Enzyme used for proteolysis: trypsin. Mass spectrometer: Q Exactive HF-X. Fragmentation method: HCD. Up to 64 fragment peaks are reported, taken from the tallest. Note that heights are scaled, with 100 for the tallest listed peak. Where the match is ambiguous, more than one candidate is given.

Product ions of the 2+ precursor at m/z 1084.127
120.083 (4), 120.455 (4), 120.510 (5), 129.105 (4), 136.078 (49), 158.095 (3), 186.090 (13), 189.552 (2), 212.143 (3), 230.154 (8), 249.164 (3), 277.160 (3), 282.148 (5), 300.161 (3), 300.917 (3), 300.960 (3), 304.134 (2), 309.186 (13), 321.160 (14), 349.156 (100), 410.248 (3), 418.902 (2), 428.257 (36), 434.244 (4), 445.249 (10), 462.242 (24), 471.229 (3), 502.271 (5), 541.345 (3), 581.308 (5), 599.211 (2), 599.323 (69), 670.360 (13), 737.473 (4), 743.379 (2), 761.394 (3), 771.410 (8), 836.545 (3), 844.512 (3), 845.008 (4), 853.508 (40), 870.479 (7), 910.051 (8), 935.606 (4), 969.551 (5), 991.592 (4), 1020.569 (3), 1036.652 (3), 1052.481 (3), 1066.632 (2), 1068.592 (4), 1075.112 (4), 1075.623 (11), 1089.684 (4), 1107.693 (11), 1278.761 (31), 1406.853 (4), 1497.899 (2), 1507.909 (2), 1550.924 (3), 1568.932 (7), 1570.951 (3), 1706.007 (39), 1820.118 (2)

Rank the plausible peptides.
1. NAYIPTTKPIVVVTAPGPGSGK 0.99

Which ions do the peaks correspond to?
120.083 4 n/a
120.455 4 n/a
120.510 5 n/a
129.105 4 y1-H2O
136.078 49 immonium Y
158.095 3 a2
186.090 13 b2
189.552 2 n/a
212.143 3 TK-H2O internal
230.154 8 TK internal
249.164 3 YI-CO internal
277.160 3 YI internal
282.148 5 PTT-H2O internal
300.161 3 PTT internal
300.917 3 n/a
300.960 3 n/a
304.134 2 n/a
309.186 13 n/a
321.160 14 a3
349.156 100 b3
410.248 3 n/a
418.902 2 n/a
428.257 36 PTTK internal
434.244 4 a4
445.249 10 y5
462.242 24 b4
471.229 3 n/a
502.271 5 y6
541.345 3 n/a
581.308 5 y7-H2O
599.211 2 n/a
599.323 69 y7
670.360 13 y8
737.473 4 n/a
743.379 2 b7-H2O
761.394 3 b7
771.410 8 y9
836.545 3 n/a
844.512 3 y18-H2O^2
845.008 4 y18-H2O^2 13C
853.508 40 y18^2
870.479 7 y10
910.051 8 y19^2
935.606 4 n/a
969.551 5 y11
991.592 4 y20^2
1020.569 3 n/a
1036.652 3 n/a
1052.481 3 n/a
1066.632 2 n/a
1068.592 4 n/a
1075.112 4 prec-H2O^2
1075.623 11 prec-NH3^2
1089.684 4 n/a
1107.693 11 n/a
1278.761 31 y14
1406.853 4 y15
1497.899 2 b14
1507.909 2 y16
1550.924 3 b15-H2O
1568.932 7 b15
1570.951 3 n/a
1706.007 39 y18
1820.118 2 n/a

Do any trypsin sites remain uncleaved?
Missed sites: 0.

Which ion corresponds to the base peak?
The peak at m/z 349.156 belongs to b3, i.e. the first 3 residues (NAY), charge 1+.

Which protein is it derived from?
DUF1846 domain-containing protein (BTBSAS_50129, A0A1D2LNM7, Brochothrix thermosphacta), residues 161 to 182.